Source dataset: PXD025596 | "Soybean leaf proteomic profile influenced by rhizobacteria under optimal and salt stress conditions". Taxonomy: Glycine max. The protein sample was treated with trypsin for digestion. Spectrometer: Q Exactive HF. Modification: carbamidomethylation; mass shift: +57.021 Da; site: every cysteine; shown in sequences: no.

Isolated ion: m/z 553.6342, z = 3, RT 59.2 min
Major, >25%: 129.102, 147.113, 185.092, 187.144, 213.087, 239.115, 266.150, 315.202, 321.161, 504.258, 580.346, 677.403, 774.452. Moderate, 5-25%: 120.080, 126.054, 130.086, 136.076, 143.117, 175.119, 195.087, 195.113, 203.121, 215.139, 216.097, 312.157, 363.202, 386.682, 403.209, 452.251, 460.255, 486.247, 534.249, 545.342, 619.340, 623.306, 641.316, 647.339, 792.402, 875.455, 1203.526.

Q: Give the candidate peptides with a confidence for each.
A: HTPPAHMIPPPPAPAK [0.99]

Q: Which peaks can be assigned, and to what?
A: 147.113 [y1+] | 315.202 [y3+] | 580.346 [y6+] | 677.403 [y7+] | 774.452 [y8+] | 239.115 [b2+] | 504.258 [b5+] | 641.316 [b6+] | 321.161 [b6++] | 386.682 [b7++] | 129.102 [y1-H2O+] | 130.086 [y1-NH3+] | 486.247 [b5-H2O+] | 623.306 [b6-H2O+] | 312.157 [b6-H2O++] | 195.113 [internal PP] | 266.150 [internal PPA] | 363.202 [internal PPPA] | 403.209 [internal PPAH] | 460.255 [internal PPPPA] | 534.249 [internal PPAHM] | 647.339 [internal PPAHMI]

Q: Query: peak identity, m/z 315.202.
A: m/z 315.202: y3+, the last 3 residues (PAK), charge 1+.